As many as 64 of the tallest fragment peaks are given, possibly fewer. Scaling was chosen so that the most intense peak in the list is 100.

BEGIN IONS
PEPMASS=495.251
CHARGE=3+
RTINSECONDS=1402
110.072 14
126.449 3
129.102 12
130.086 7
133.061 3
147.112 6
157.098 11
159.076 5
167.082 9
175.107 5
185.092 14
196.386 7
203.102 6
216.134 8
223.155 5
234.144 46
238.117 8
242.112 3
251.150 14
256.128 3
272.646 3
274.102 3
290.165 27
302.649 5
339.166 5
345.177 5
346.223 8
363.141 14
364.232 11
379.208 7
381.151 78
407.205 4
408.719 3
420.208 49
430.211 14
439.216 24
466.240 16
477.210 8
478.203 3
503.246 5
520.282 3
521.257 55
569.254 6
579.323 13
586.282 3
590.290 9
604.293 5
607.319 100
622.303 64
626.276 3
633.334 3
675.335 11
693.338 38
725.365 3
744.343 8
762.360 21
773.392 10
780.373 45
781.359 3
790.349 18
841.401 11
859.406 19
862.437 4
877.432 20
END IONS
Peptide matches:
1. DQHLIPSATTGESK, near certain, 99%
PTMs: none
Elemental formula: C62H102N18O24
Theoretical neutral mass: 1482.7314 Da
Intensity explained: 83%
Bonds covered: 9 of 13
Species: Sordaria macrospora
Observed mass: 1482.731 Da
Peaks accounted for:
110.072  imm(H)
129.102  y1-18
130.086  y1-17
147.112  y1
157.098  PS-28 internal
159.076  SA internal
167.082  PS-18 internal
175.107  TT-28 internal
185.092  PS internal
203.102  TT internal
216.134  y2-18
223.155  HL-28 internal
234.144  y2
238.117  PSA-18 internal
251.150  HL internal
256.128  PSA internal
274.102  GES internal
302.649  y6-18^2+
345.177  y3-18
363.141  b3-18
364.232  HLI internal
379.208  QHL internal
381.151  b3
420.208  y4
430.211  y9-18^2+
439.216  y9^2+
477.210  b4-17
503.246  y5-18
521.257  y5
579.323  a5
590.290  b5-17
604.293  y6-18
607.319  b5
622.303  y6
675.335  y7-18
693.338  y7
762.360  y8-18
773.392  b7-18
780.373  y8
862.437  b8
877.432  y9

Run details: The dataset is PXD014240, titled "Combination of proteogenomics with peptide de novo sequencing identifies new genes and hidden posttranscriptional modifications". Taxonomy: Sordaria macrospora. Conditions of this sample: strain: R19027 (wild type); genotype: wild type; genome: PRJNA391581; material: mycelium; time: 7 days; medium: BMM liquid medium; method: trypsin digestion, pH 8. Digestion of the proteins employed trypsin.